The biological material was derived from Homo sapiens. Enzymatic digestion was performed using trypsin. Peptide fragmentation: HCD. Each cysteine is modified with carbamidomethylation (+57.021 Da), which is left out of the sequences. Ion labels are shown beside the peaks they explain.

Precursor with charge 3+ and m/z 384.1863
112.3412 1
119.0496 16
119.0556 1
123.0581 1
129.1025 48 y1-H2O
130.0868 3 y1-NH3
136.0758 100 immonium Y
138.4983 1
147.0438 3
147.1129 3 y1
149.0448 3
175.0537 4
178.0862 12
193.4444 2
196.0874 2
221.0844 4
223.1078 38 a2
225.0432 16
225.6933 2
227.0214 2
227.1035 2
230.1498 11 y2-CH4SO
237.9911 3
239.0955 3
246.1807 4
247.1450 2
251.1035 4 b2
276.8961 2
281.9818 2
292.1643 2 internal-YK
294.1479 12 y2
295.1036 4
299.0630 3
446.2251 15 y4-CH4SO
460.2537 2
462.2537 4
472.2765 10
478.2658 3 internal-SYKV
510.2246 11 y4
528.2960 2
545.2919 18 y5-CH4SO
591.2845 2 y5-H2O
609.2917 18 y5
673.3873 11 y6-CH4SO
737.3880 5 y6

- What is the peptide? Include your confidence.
  #1 YSYKVSEM[Oxidation]K | secure